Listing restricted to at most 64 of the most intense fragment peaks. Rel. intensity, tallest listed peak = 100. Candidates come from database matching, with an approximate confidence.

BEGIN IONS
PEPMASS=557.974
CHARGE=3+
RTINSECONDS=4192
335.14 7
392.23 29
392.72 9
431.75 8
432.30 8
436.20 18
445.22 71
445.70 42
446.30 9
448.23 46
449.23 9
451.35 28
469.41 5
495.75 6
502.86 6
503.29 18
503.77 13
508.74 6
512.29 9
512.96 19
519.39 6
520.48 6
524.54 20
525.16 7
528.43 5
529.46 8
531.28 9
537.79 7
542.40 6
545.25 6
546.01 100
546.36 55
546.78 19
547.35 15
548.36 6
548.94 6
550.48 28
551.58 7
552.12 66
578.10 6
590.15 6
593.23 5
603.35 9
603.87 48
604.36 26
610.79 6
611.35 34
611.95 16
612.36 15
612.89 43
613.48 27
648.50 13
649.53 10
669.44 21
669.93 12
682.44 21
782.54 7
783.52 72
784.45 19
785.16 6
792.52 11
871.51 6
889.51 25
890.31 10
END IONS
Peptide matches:
1. [TMTpro]-TIYTPGSTVLC[Carbamidomethyl]R, 99%
Modifications: a TMTpro tag on the N-terminus and carbamidomethylation on C11 | Bond coverage: 8 of 11 | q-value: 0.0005 | Observed mass: 1670.900 Da | Order taken from the database: T1-I2, T8-V9, C11-R12
Fragment annotation:
ion	m/z
y2	335.14
y8^2	445.22
y3	448.23
y3+i	449.23
b6^2	469.41
y9^2	495.75
b7^2	512.96
b2	519.39
precursor-18^3	552.12
b9-18^2	603.87
b9^2	612.89
y5	648.50
b10^2	669.44
b3	682.44
b4	783.52
b4+i	784.45
y7	792.52
y8-18	871.51
y8	889.51
y8+i	890.31

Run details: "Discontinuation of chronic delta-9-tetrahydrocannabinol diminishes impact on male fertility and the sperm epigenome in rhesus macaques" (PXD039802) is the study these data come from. This sample is of Macaca mulatta origin. The sample: run type: fraction series; material: seminal fluid; mixed conditions: pre-THC, moderate THC, heavy THC and post-discontinuation samples plus pooled reference. For digestion, trypsin was used. The mass spectrometer used for acquisition was Orbitrap Fusion. MS2 resolution: low (0.5 m/z tolerance).